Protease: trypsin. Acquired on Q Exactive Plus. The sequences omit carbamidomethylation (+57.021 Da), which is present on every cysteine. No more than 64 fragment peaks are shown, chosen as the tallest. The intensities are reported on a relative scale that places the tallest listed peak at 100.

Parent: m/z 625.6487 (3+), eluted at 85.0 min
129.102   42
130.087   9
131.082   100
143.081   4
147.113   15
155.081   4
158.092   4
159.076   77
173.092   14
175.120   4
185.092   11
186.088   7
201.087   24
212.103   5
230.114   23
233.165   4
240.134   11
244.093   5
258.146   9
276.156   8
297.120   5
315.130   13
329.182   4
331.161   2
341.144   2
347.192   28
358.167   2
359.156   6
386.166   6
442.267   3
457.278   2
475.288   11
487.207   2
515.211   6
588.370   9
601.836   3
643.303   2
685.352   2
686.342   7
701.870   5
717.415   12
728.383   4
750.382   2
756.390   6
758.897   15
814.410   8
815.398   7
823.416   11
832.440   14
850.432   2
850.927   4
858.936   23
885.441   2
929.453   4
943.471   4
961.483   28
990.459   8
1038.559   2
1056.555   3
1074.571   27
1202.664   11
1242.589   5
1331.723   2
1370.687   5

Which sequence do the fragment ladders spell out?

Precursor neutral mass is 1873.924 Da (m/z 625.6487, charge state 3+).

For the y series, read from the C-terminus and start from water plus a proton (19.018):
y1 147.113: +128.095 = K
y2 276.156: +129.043 = E
y3 347.192: +71.036 = A
y4 475.288: +128.096 = K
y5 588.370: +113.082 = L/I
y6 717.415: +129.045 = E
y7 832.440: +115.025 = D
y8 961.483: +129.043 = E
y9 1074.571: +113.088 = L/I
y10 1202.664: +128.093 = K
Step from the last y ion to MH+: 672.27 = a stretch of undetermined residues

b fragments, read from the N-terminus, starting with one proton (1.007):
b2 159.076: +158.069 = a gap, perhaps A + S, or G + T
b3 230.114: +71.038 = A
b4 359.156: +129.042 = E

Joining the ladders at b 359.156 and y 1202.664: 314.12 = a gap, perhaps Q + W

The steps fix [gap 158.069]AE[gap 314.12]KLEDELKAEK, where a mass stands for residues that they leave open. L stands for leucine or isoleucine, which have the same mass.

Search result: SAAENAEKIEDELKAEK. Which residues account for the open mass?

The gap of 158.069 is SA, calculated 158.069.
The gap of 314.12 is NAE, calculated 314.123.
Calculated mass 1873.927 Da; observed 1873.924 Da.

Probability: 0.99
Labelled peaks: 131.082 = a2; 159.076 = b2; 129.102 = y1-H2O; 347.192 = y3; 961.483 = y8; 1074.571 = y9; 201.087 = int(AE); 230.114 = b3; 858.936 = y15++; 758.897 = y13++; 147.113 = y1; 173.092 = int(AE-CO); 832.440 = y7; 315.130 = int(AEN); 717.415 = y6; 475.288 = y4; 823.416 = y14++; 1202.664 = y10; 130.087 = y1-NH3; 588.370 = y5; 258.146 = y2-H2O; 276.156 = y2; 814.410 = y14-H2O++; 186.088 = int(NA); 386.166 = int(AAEN); 359.156 = b4; 701.870 = y12++; 297.120 = int(AEN-H2O); 212.103 = b3-H2O; 244.093 = int(EN); 329.182 = y3-H2O; 143.081 = int(AA); 158.092 = int(NA-CO); 943.471 = y8-H2O; 442.267 = int(AEKI); 1056.555 = y9-H2O; 601.836 = y10++; 331.161 = a4; 487.207 = int(IEDE); 750.382 = y13-NH3++; 457.278 = y4-H2O; 341.144 = b4-H2O